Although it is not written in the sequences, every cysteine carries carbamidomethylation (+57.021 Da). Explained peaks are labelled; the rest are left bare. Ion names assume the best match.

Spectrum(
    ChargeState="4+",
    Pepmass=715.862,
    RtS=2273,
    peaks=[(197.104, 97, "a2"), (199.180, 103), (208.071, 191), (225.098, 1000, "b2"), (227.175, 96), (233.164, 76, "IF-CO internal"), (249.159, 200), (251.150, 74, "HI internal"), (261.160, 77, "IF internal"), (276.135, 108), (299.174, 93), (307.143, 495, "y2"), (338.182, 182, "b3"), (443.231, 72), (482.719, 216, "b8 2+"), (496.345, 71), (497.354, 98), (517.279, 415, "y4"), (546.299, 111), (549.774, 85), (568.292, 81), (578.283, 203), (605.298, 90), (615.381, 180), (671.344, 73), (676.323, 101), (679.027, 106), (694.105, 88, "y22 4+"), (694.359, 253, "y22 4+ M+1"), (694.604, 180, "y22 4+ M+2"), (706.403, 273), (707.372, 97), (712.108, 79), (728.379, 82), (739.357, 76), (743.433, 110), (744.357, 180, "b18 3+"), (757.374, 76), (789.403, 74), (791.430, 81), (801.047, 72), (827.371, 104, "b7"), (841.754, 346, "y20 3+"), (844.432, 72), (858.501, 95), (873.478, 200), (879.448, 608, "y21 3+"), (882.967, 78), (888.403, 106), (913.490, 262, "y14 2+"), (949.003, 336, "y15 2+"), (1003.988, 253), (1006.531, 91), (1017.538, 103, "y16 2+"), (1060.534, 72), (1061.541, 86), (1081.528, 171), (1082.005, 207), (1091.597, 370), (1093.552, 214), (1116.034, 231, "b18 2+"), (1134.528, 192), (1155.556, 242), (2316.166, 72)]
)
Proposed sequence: SHIDTCLHAYIFRPEVYQLPICK - 90%
PTMs: only the fixed ones
Formula: C130H198N34O35S2
Calculated monoisotopic mass: 2859.4200 Da
Explained intensity: 49%
Bonds covered: 9 of 22
Protein: Protein TASOR (TASOR, Q9UK61)
Species: Homo sapiens
Precursor neutral mass: 2859.419 Da
Order not fixed by the main ion series: D4-L7, Y10-Q18, P20-I21, C22-K23

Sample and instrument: organism=Homo sapiens. Recorded for this sample: run type: fraction series; strain: MHCC97H; material: cells; health: hepatocellular carcinoma; method: Q Exactive, data-dependent LC-MS/MS; fraction: fraction 17. Fragmentation was carried out by HCD.